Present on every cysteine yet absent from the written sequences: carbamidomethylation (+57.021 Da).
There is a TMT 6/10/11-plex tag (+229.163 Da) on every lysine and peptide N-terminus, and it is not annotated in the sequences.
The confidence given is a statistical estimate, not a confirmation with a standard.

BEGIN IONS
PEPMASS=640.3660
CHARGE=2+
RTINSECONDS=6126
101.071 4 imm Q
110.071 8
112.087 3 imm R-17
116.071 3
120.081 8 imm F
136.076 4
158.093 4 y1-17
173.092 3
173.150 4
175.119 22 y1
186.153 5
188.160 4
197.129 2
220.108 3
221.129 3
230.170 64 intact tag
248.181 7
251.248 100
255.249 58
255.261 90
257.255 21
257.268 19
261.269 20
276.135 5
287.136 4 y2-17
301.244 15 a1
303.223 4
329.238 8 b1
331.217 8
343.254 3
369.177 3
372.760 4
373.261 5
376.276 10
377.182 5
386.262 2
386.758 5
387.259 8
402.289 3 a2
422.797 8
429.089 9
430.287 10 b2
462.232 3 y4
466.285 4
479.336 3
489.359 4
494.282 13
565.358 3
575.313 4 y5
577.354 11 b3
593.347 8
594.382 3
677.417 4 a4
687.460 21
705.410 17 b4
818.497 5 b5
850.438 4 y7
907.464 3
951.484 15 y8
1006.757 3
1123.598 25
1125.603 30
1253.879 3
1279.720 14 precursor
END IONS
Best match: VTFQLSAER - secure
PTMs: only the fixed ones; Chemical formula: C54[13C]4H95N14[15N]O17; Theoretical neutral mass: 1278.7135 Da; Precursor error: +3.1 ppm; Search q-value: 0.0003

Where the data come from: Material from Cyprinodon variegatus was analysed. Recorded for this sample: run type: fraction series; material: liver; sex: male; TMT mix: 5 ethinyl estradiol 100 ng/L pools and 5 solvent control (DMSO) pools; time: 7 days exposure. Cleavage enzyme: trypsin. The peptides were measured on LTQ Orbitrap Elite.